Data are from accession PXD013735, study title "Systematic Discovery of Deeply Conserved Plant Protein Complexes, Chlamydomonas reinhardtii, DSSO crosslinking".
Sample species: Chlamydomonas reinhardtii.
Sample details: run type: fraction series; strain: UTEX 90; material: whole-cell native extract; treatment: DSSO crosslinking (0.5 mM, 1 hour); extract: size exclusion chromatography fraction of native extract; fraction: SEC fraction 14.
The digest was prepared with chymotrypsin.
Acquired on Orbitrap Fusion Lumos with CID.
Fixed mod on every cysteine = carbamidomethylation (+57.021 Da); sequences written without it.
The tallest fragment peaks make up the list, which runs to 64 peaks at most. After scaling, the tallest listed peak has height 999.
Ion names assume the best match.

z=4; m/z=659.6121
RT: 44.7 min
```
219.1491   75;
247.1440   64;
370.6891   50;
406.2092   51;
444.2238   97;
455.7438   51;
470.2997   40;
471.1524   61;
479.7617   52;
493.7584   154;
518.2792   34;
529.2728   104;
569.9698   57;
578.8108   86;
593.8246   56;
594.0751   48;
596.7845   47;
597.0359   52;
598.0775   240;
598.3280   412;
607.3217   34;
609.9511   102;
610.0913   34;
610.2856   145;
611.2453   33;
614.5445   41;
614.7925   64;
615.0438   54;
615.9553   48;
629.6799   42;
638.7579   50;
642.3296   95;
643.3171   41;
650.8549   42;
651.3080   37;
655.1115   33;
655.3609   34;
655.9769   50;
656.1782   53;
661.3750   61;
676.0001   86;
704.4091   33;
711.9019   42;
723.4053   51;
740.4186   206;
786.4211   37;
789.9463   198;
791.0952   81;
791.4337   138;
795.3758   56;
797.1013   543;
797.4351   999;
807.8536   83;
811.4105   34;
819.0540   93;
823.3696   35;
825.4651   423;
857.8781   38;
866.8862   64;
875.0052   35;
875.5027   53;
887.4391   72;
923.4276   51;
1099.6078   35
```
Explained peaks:
- a2, 219.1491
- b2, 247.1440
- b7^2, 444.2238
- b8^2, 493.7584
- b9^2, 529.2728
- b10^2, 578.8108
- y22^4, 598.0775
- y22^4 M+1, 598.3280
- b11^2, 607.3217
- prec-H2O^4, 655.1115
- prec-NH3^4, 655.3609
- y12^2, 661.3750
- y13^2, 711.9019
- y6, 723.4053
- y14^2, 740.4186
- b15^2, 786.4211
- y15^2, 789.9463
- y22^3, 797.1013
- y22^3 M+1, 797.4351
- y16^2, 825.4651
- y17^2, 875.0052
- y17^2 M+1, 875.5027
- b7, 887.4391
- b21^2, 1099.6078
Ranking:
1) VFPKYDHVAVGTGTVVNKTAIKQY - fairly confident
Calculated monoisotopic mass: 2634.4170 Da
Matched intensity: 64%
From protein: Geranylgeranyl diphosphate reductase, chloroplastic (CHLRE_01g050950v5, A8HNE8)
Position in protein: 289-312